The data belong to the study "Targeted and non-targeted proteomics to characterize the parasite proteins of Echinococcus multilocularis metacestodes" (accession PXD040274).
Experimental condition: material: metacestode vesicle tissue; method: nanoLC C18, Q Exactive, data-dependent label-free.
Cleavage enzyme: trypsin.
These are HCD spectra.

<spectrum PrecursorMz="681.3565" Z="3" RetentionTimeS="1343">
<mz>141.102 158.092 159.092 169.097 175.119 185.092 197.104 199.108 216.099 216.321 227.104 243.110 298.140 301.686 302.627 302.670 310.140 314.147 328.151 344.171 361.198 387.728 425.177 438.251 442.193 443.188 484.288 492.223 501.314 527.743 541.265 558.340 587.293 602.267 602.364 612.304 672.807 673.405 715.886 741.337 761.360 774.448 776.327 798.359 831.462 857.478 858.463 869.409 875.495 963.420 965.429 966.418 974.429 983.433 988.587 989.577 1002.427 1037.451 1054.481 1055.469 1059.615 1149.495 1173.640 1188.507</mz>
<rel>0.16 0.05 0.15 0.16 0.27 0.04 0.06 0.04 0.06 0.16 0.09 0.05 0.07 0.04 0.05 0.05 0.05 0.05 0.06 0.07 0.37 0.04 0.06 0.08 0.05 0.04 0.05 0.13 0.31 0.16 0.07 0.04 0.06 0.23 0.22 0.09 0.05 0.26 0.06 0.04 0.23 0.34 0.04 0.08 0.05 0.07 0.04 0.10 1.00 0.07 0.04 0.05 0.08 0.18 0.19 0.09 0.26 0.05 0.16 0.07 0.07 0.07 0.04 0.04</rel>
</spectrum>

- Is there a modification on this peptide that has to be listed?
  Negative.

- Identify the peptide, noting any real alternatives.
  APETNVEGANAITTATPTKR
Confidence in the match: secure

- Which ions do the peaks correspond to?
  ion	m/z
y8	875.495
y7	774.448
y4	501.314
y1	175.119
y6	673.405
y5	602.364
y9	988.587
b10	983.433
b11	1054.481
a2	141.102
b2	169.097
b9	869.409
internal PE	227.104
b6	612.304
b8	798.359
y8^2	438.251
internal PETNV	541.265
y8-18	857.478
y10	1059.615
b3	298.140
internal PET	328.151
internal TN	216.099
y14^2	715.886
internal GAN	243.110
b11-17	1037.451
internal PETN	442.193
y1-17	158.092
internal GANA	314.147
b10-17	966.418
y4-17	484.288
internal PET-18	310.140
b7	741.337
internal TP	199.108
y8-17	858.463
y5^2	301.686
y7^2	387.728
b10-18	965.429
Likely co-fragmented peptide: GRWSDSSPEWR, charge 2, m/z 681.81; its peaks: y2 361.198, y4 587.293, b5 602.267, y6 761.360, y8 963.420, b9 1002.427, y9 1149.495, b10 1188.507